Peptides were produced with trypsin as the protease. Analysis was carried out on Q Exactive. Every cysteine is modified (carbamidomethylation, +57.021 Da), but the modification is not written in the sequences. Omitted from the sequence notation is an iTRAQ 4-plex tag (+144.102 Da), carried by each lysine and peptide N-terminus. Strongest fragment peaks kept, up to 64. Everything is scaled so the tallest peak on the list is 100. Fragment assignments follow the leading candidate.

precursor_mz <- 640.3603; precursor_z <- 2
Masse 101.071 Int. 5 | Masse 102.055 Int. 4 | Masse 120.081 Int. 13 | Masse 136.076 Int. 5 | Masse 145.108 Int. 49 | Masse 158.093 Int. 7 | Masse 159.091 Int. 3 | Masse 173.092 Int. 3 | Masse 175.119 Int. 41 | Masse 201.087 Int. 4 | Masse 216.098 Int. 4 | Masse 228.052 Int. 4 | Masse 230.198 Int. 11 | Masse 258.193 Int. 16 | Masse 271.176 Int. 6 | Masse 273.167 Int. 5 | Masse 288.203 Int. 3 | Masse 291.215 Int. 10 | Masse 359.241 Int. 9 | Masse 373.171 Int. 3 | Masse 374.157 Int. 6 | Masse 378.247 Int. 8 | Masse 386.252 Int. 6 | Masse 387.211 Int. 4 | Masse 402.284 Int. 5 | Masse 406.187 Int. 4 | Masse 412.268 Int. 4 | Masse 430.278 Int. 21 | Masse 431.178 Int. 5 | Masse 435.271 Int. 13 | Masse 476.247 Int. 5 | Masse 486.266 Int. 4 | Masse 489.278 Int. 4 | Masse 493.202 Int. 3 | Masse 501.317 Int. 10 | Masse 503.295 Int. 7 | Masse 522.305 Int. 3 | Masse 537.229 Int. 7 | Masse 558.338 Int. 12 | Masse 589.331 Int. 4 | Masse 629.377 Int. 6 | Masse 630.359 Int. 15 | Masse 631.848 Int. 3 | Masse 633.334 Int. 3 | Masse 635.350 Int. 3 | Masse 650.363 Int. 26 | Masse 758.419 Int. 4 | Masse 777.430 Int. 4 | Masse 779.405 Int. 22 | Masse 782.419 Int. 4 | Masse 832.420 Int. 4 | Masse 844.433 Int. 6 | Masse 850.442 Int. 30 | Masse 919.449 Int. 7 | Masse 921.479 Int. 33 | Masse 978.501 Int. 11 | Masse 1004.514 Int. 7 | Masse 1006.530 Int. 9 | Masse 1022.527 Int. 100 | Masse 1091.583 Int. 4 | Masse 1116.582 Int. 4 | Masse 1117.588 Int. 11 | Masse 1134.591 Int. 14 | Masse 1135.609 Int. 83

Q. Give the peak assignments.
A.
| m/z | ion |
|---|---|
| 175.12 | y_1 +R |
| 288.20 | y_2 +L |
| 503.30 | y_4 +SQ |
| 650.36 | y_5 +F |
| 779.41 | y_6 +E |
| 850.44 | y_7 +A |
| 921.48 | y_8 +A |
| 1022.53 | y_9 +T |
| 258.19 | b_1 +I |
| 359.24 | b_2 +T |
| 430.28 | b_3 +A |
| 501.32 | b_4 +A |
| 630.36 | b_5 +E |
| 777.43 | b_6 +F |
| 158.09 | y_1-NH3 |
| 271.18 | y_2-NH3 |
| 486.27 | y_4-NH3 |
| 633.33 | y_5-NH3 |
| 1004.51 | y_9-H2O |
| 412.27 | b_3-H2O |
| 230.20 | a_1 |
| 402.28 | a_3 |
| 631.85 | prec-NH3^2+ |
| 173.09 | int TA |
| 201.09 | int AE |
| 216.10 | int SQ |
| 373.17 | int TAAE |
| 476.25 | int FSQL |
| 101.07 | imm. Q |
| 102.06 | imm. E |
| 120.08 | imm. F |
| 145.11 | cleaved tag |

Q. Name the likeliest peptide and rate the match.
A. ITAAEFSQLR (confidence 99%)

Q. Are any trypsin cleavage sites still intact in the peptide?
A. No missed cleavages.